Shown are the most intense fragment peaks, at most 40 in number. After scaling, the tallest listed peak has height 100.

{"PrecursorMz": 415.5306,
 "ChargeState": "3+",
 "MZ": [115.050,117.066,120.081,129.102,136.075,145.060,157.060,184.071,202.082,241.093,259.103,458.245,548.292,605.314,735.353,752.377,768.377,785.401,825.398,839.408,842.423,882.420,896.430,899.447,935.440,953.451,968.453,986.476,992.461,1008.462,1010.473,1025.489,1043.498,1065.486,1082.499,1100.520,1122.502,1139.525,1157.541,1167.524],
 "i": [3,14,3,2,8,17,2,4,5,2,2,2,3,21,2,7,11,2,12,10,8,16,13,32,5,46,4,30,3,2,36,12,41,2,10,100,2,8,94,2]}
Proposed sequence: SGGGSGGYGSRRF, 0.99
Calculated monoisotopic mass: 1243.5694 Da
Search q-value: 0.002
Order not shown by the fragments: Y8-F13
Peak labels:
115.050  int. GG
117.066  a2
120.081  F immonium
136.075  Y immonium
145.060  b2
184.071  b3-H2O
202.082  b3
241.093  b4-H2O
259.103  b4
548.292  y4-NH3
605.314  y5-NH3
768.377  y6-NH3
785.401  y6
825.398  y7-NH3
842.423  y7
882.420  y8-NH3
899.447  y8
986.476  y9
1025.489  y10-H2O
1043.498  y10
1082.499  y11-H2O
1100.520  y11
1139.525  y12-H2O
1157.541  y12

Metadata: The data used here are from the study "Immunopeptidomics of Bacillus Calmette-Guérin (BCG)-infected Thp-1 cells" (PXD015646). Sample conditions: organism: Homo sapiens infected with Mycobacterium bovis BCG; strain: THP-1; material: macrophage-like cells (PMA-differentiated); treatment: infection with BCG-GFP; extract: HLA class I-bound peptides (W6/32 immunoprecipitation); fraction: pooled even HPLC fractions. The peptides were analyzed without enzymatic digestion. The spectra were recorded on Orbitrap Fusion Lumos.